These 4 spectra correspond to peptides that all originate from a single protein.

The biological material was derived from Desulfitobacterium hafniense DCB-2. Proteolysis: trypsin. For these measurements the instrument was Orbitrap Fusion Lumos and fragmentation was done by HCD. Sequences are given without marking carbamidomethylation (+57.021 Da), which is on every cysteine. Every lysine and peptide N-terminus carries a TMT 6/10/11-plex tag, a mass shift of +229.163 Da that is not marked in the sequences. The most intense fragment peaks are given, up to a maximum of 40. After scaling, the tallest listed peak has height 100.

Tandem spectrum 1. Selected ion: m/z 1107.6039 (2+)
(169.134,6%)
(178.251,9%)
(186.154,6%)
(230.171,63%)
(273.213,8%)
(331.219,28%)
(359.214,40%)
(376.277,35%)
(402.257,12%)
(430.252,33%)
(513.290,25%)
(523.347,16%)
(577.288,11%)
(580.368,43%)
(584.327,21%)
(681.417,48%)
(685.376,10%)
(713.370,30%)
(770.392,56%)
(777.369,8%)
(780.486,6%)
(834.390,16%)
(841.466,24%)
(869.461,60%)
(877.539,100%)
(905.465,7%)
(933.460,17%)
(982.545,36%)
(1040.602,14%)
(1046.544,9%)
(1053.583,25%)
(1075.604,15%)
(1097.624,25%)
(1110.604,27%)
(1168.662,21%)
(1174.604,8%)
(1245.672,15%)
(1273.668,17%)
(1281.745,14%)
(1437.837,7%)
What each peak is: 877.539 y6 | 230.171 tag ion | 869.461 b7-CH4SO | 770.392 b6-CH4SO | 681.417 y4 | 580.368 y3 | 359.214 b1 | 982.545 b8-CH4SO | 376.277 y1 | 430.252 b2 | 713.370 b5-CH4SO | 331.219 a1 | 1110.604 b10-CH4SO | 1053.583 b9-CH4SO | 1097.624 y8 | 513.290 b3-CH4SO | 1168.662 y9 | 584.327 b4-CH4SO | 1273.668 b11-CH4SO | 933.460 b7 | 523.347 y2 | 834.390 b6 | 1075.604 parent-CH4SO^2 | 1281.745 y10 | 1040.602 y7 | 402.257 a2 | 577.288 b3 | 1046.544 b8 | 1174.604 b10 | 777.369 b5 | 905.465 a7 | 1437.837 y12 | 780.486 y5
Top hit: EAM(ox)AEGVLAGYPVTGFK (confidence 99%)

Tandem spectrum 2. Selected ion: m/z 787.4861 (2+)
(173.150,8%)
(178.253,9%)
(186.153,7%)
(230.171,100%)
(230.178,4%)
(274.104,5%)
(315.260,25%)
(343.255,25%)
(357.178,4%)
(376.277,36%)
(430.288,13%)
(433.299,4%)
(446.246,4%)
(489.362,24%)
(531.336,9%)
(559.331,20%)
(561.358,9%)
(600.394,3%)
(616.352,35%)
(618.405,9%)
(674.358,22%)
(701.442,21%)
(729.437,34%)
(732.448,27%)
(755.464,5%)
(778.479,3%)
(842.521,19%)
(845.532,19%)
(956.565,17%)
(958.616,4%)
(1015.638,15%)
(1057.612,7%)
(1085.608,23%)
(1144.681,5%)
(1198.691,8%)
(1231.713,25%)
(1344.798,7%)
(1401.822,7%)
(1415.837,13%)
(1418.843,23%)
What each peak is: 230.171 tag ion | 376.277 y1 | 616.352 b4 | 729.437 b5 | 732.448 y4 | 343.255 b1 | 1231.713 y9 | 315.260 a1 | 489.362 y2 | 1085.608 b8 | 701.442 a5 | 559.331 b3 | 842.521 b6 | 845.532 y5 | 956.565 b7 | 1015.638 y7 | 430.288 b2 | 531.336 a3 | 618.405 y3 | 1198.691 b9 | 1057.612 a8 | 1144.681 y8 | 274.104 int. SEG | 958.616 y6 | 357.178 int. INE | 778.479 parent-H2O^2 | 600.394 y3-H2O
Top hit: ISEGIINELK (confidence 99%)

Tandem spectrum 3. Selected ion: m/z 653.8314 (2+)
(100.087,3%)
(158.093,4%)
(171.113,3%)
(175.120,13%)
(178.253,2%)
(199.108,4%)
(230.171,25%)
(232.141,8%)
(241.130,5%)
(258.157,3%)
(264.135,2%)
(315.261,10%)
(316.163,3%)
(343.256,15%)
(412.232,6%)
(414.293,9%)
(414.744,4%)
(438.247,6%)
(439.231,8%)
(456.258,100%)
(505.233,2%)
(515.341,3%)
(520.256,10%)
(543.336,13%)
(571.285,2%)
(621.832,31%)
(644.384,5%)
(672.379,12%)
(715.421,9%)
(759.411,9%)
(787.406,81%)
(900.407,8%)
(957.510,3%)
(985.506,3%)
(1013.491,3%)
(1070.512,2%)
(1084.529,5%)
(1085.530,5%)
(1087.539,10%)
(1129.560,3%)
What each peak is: 456.258 y4-CH4SO | 787.406 b5 | 621.832 parent-CH4SO^2 | 230.171 tag ion | 343.256 b1 | 175.120 y1 | 543.336 b3 | 672.379 b4 | 520.256 y4 | 315.261 a1 | 414.293 b2 | 759.411 a5 | 900.407 y8-CH4SO | 644.384 a4 | 158.093 y1-NH3 | 985.506 b7 | 515.341 a3 | 258.157 y2-CH4SO | 957.510 a7 | 571.285 y5-CH4SO
Top hit: LAEEDPTM(ox)R (confidence 99%)

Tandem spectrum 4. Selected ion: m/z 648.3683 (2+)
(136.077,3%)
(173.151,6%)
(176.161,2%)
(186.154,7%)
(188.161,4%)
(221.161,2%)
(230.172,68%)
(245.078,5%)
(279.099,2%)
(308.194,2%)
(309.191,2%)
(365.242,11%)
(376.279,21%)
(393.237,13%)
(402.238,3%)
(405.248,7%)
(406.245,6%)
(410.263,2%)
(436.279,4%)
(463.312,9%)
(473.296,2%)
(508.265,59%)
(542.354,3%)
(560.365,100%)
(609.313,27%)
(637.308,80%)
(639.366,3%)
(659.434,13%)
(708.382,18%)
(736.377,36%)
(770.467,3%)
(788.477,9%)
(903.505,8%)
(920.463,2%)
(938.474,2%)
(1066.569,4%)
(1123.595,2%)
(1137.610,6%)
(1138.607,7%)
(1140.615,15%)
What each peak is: 560.365 y3 | 637.308 b3 | 230.172 tag ion | 508.265 b2 | 736.377 b4 | 609.313 a3 | 376.279 y1 | 708.382 a4 | 659.434 y4 | 393.237 b1 | 365.242 a1 | 788.477 y5 | 463.312 y2 | 903.505 y6 | 245.078 int. DE | 136.077 Imm-Y | 542.354 y3-H2O | 639.366 parent-H2O^2 | 770.467 y5-H2O | 920.463 b6
Top hit: YDEVPSK (confidence 99%)

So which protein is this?
Elongation factor G (Dhaf_2972, B8FYS2).

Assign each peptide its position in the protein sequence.
LAEEDPTMR (408-416), EAMAEGVLAGYPVTGFK (524-540), YDEVPSK (652-658), ISEGIINELK (659-668).

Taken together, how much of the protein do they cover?
They cover 43 of 673 residues (6%).